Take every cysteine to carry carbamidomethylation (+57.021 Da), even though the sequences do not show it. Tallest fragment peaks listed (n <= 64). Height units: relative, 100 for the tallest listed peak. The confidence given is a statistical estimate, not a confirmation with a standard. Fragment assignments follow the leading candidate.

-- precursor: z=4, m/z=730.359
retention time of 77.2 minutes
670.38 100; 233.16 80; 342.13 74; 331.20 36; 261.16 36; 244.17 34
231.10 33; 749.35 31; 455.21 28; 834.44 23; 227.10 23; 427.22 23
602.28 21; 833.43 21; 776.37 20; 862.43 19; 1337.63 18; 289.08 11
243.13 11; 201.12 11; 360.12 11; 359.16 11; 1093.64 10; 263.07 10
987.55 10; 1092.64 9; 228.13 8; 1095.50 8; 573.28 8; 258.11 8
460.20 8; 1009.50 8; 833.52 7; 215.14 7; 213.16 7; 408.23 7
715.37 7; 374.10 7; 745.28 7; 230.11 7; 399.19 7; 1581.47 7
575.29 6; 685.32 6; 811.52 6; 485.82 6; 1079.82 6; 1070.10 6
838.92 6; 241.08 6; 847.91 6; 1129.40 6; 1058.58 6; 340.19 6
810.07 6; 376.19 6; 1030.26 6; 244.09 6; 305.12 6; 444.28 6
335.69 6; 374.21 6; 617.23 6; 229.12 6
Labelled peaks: 244.17 -> y2; 331.20 -> y3; 444.28 -> y4; 670.38 -> y6; 335.69 -> y6++; 833.43 -> y7; 1095.50 -> y9; 1337.63 -> y11; 261.16 -> b2; 602.28 -> b5; 715.37 -> b6; 862.43 -> b7; 1009.50 -> b8; 233.16 -> a2; 834.44 -> a7; 201.12 -> internal LS; 215.14 -> internal IT; 227.10 -> internal PE; 229.12 -> internal DI; 230.11 -> internal TQ; 243.13 -> internal EL; 258.11 -> internal QE; 263.07 -> internal DM[Oxidation]; 340.19 -> internal LPE; 342.13 -> internal PED; 359.16 -> internal TQE; 376.19 -> internal DIF; 408.23 -> internal IFF; 427.22 -> internal PELS; 455.21 -> internal LPED; 460.20 -> internal TTQE; 749.35 -> internal PEDIFF
Possible sequences:
1. FLPEDIFFITTQELEDM[Oxidation]YPELSPK 99%
Chemical formula: C136H200N26O43S; Explained intensity: 72%; Bond coverage: 12 of 23; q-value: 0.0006; Source protein: Aspartate--ammonia ligase (asnA, A3DBI1); Organism: Acetivibrio thermocellus; Precursor neutral mass: 2917.407 Da

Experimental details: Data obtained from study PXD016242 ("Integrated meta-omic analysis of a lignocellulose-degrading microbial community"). Recorded for this sample: organism: SEM1b microbial consortium (Ruminiclostridium thermocellum, Coprothermobacter proteolyticus, Methanothermobacter thermautotrophicus and others); material: cells from culture; medium: spruce cellulose medium; time: 13 h. Cleaved with trypsin. Recorded with HCD fragmentation (instrument: Q Exactive).